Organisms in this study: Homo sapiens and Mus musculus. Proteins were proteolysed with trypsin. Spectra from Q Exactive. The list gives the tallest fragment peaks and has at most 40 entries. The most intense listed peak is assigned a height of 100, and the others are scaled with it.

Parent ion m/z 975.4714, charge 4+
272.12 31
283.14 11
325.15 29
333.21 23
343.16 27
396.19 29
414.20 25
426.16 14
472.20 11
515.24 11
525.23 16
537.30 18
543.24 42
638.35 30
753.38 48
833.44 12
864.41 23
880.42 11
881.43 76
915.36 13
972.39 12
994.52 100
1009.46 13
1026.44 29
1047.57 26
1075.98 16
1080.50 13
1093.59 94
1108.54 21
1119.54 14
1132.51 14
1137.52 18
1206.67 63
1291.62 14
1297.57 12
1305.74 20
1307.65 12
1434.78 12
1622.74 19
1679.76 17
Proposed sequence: EAAAAEPPREN(deam)GLDEAGPGDETTGQEVIVIQDTGFSVK
Assignment confidence: moderate
Not ruled out: EAAAAEPPR(cit)ENGLDEAGPGDETTGQEVIVIQDTGFSVK [very low]
These differ only in where the modification sits.
Source protein: Clustered mitochondria protein homolog (CLUH, O75153) | Measured neutral mass: 3897.856 Da
Peak labels for the leading candidate:
994.52 → y9
1093.59 → y10
881.43 → y8
1206.67 → y11
753.38 → y7
543.24 → b6
272.12 → b3
638.35 → y6
325.15 → b4-H2O
396.19 → b5-H2O
343.16 → b4
414.20 → b5
333.21 → y3
864.41 → y8-NH3
1305.74 → y12
1622.74 → b16
1137.52 → b11
537.30 → y5
1679.76 → b17
525.23 → b6-H2O
1119.54 → y32(3+)
1434.78 → y13
515.24 → a6